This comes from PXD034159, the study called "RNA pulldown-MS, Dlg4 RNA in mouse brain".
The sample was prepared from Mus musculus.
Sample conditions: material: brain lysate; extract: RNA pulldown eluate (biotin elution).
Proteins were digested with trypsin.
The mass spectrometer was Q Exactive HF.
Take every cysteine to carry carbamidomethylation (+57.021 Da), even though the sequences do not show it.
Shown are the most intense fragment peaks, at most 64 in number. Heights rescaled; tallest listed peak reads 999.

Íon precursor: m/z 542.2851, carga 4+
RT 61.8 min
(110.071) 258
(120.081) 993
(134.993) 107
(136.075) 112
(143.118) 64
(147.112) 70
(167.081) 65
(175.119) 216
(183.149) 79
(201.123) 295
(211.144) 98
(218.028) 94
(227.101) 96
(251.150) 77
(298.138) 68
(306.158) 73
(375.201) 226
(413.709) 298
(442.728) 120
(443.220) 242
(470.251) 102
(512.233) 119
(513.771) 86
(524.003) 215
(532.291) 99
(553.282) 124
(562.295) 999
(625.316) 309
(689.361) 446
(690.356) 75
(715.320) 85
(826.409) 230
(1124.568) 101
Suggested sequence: LPEAVDFGTLPSLHFVHMR
Probability: 99%
Modifications: none
Molecular formula: C100H152N26O26S
Error: +1.0 ppm
Source protein: G-rich sequence factor 1 (Grsf1, Q8C5Q4)
Protein positions: 387-405
What each peak is: Imm-H (110.071) | Imm-F (120.081) | y1 (175.119) | a2 (183.149) | int(SL) (201.123) | b2 (211.144) | int(PE) (227.101) | int(LH) (251.150) | int(PEA) (298.138) | y2 (306.158) | y9 3+ (375.201) | y6 2+ (413.709) | y3 (443.220) | y7 2+ (470.251) | int(PEAVD) (512.233) | y8 2+ (513.771) | y9-H2O 2+ (553.282) | y9 2+ (562.295) | b6 (625.316) | y5 (689.361) | y6 (826.409)